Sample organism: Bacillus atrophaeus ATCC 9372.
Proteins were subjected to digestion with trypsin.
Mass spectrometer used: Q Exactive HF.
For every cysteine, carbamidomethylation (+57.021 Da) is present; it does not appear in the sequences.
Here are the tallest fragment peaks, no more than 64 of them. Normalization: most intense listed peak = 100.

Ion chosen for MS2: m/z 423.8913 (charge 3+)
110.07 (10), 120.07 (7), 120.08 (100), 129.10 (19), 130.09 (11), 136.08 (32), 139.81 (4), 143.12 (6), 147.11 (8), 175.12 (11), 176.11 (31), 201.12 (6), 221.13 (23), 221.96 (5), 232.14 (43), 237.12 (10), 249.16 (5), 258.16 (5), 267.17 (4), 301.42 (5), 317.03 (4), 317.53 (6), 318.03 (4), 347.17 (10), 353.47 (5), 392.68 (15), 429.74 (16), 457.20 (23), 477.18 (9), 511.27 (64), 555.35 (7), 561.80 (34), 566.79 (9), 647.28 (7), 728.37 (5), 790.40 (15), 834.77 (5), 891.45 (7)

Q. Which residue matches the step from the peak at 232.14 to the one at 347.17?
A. Subtraction gives 115.03, which matches the residue mass of asparagine (N) with deamidation (115.03).

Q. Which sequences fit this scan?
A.
1) FTYIRLEN[Deamidated]GR	very high

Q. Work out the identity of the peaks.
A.
ion	m/z
imm. F	120.08
imm. Y	136.08
y1	175.12
a2	221.13
y2	232.14
y3	347.17
y7++	429.74
y8++	511.27
y9++	561.80
y6-NH3	728.37

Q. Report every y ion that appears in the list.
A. y1, y2, y3, y7, y8 and y9.